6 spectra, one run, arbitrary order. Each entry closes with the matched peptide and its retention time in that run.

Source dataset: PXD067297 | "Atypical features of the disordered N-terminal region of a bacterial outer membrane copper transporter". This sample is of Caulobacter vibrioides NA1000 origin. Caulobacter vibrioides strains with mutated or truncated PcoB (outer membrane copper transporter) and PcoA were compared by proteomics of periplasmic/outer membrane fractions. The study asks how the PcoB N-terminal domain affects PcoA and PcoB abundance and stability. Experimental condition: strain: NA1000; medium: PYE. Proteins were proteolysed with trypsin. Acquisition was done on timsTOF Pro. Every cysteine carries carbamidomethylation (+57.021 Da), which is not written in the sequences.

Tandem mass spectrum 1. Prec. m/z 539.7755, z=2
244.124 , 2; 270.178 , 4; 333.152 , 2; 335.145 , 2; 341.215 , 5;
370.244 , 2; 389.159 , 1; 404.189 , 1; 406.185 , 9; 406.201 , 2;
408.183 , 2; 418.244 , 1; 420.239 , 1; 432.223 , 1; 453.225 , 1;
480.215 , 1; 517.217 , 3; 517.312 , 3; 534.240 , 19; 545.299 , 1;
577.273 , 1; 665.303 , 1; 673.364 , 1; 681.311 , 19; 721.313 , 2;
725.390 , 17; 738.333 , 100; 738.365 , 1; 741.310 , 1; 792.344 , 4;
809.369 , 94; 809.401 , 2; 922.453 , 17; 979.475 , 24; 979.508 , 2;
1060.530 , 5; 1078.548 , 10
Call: VGIAGFQACR
Chance of being right: 0.99
Alternatives: n/a
Fragment assignments: 270.178 (b3), 333.152 (internal-GFQ), 335.145 (y2), 341.215 (b4), 389.159 (y3-NH3), 404.189 (internal-AGFQ), 406.185 (y3), 517.217 (y4-NH3), 517.312 (a6), 534.240 (y4), 545.299 (b6), 673.364 (b7), 681.311 (y5), 721.313 (y6-NH3), 738.333 (y6), 792.344 (y7-NH3), 809.369 (y7), 922.453 (y8), 979.475 (y9), 1078.548 (parent)
Eluted at 28.0 min

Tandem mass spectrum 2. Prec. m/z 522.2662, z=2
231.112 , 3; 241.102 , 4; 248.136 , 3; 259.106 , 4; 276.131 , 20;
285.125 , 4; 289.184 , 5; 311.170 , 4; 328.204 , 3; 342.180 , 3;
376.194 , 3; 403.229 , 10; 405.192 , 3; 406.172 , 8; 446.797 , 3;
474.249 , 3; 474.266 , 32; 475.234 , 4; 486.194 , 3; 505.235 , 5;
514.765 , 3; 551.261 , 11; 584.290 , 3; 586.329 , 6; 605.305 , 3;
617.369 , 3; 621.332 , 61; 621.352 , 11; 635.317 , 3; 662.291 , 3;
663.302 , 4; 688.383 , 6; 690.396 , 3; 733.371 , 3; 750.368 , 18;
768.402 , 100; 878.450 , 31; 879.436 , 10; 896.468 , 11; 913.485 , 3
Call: FQFFANAAK
Chance of being right: 0.99
Alternatives: n/a
Fragment assignments: 248.136 (a2), 259.106 (b2-NH3), 276.131 (b2), 289.184 (y3), 311.170 (y6++), 376.194 (y7-NH3++), 403.229 (y4), 405.192 (b3-H2O), 406.172 (b3-NH3), 474.266 (y5), 621.332 (y6), 768.402 (y7), 879.436 (y8-NH3), 896.468 (y8)
Eluted at 35.7 min

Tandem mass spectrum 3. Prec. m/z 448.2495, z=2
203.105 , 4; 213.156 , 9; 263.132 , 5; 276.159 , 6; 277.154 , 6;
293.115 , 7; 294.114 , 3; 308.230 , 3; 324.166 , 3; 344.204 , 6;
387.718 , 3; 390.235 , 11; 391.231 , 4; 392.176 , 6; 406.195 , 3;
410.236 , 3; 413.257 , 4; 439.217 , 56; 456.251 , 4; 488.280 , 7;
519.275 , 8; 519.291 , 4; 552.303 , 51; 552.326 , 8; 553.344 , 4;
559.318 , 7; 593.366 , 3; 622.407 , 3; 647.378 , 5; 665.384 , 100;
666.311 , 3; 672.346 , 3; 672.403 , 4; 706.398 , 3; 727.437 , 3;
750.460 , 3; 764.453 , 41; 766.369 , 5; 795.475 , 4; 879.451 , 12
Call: MVLLYEK
Chance of being right: 0.99
Alternatives: n/a
Fragment assignments: 276.159 (y2), 277.154 (internal-LY), 293.115 (internal-YE), 344.204 (b3), 406.195 (internal-LYE), 439.217 (y3), 552.303 (y4), 647.378 (y5-H2O), 665.384 (y5), 764.453 (y6)
Eluted at 31.3 min

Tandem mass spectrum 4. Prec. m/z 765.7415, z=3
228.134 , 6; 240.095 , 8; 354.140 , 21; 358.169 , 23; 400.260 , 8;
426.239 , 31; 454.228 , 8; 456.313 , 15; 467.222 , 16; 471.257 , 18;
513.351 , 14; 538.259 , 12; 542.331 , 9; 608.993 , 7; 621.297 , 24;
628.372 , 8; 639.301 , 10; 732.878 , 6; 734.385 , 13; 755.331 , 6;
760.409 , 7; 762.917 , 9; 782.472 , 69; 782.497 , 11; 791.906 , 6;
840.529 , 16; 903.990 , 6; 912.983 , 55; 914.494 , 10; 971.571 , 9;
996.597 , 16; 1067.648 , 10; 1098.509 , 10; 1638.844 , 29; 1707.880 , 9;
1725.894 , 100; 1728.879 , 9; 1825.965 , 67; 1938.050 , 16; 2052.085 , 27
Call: SGVNIVSGGTDSHLMLVDLRPK
Chance of being right: 0.99
Alternatives: n/a
Fragment assignments: 228.134 (internal-NI), 358.169 (b4), 400.260 (y3), 454.228 (b5-NH3), 471.257 (b5), 513.351 (y4), 628.372 (y5), 762.917 (y13++), 840.529 (y7), 903.990 (y17-H2O++), 912.983 (y17++), 971.571 (y8), 1638.844 (y15), 1707.880 (y16-H2O), 1725.894 (y16), 1938.050 (y18)
Eluted at 40.9 min

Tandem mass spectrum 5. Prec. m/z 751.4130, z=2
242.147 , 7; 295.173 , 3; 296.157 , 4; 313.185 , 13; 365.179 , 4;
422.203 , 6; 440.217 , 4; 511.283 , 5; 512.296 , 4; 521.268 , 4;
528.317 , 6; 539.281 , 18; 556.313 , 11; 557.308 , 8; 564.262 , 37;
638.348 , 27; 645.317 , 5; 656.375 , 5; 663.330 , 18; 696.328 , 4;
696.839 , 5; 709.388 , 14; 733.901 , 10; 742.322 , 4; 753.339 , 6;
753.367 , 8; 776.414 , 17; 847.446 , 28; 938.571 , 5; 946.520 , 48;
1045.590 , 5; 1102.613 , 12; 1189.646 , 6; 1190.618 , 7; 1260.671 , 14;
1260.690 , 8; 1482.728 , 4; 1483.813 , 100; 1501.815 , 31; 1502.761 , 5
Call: QLASGVVALVGTSDGK
Chance of being right: 0.99
Alternatives: n/a
Fragment assignments: 242.147 (b2), 295.173 (b3-H2O), 296.157 (b3-NH3), 313.185 (b3), 440.217 (b5-NH3), 528.317 (a6), 539.281 (b6-NH3), 556.313 (b6), 564.262 (y6), 638.348 (b7-NH3), 645.317 (y7-H2O), 663.330 (y7), 709.388 (b8-NH3), 776.414 (y8), 847.446 (y9), 938.571 (b10), 946.520 (y10), 1045.590 (y11), 1102.613 (y12), 1189.646 (y13), 1260.671 (y14), 1501.815 (parent)
Eluted at 37.4 min

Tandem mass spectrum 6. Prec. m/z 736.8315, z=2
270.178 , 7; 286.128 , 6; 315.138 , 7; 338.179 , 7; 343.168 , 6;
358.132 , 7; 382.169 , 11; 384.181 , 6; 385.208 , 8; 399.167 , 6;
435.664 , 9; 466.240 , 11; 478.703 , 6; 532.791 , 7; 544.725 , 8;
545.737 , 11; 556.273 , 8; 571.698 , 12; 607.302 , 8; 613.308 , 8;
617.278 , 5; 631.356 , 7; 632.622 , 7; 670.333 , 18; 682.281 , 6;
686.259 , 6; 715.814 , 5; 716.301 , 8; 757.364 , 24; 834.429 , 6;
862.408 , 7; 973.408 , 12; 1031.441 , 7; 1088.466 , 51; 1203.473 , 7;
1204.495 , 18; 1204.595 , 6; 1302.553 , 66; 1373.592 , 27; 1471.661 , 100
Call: VAVDGGGCSGFQYR
Chance of being right: 0.99
Alternatives: n/a
Fragment assignments: 270.178 (b3), 338.179 (y2), 385.208 (b4), 466.240 (y3), 478.703 (y8-H2O++), 544.725 (y10++), 556.273 (b7), 613.308 (y4), 670.333 (y5), 716.301 (b8), 757.364 (y6), 1031.441 (y9), 1088.466 (y10), 1203.473 (y11), 1302.553 (y12), 1373.592 (y13)
Eluted at 24.3 min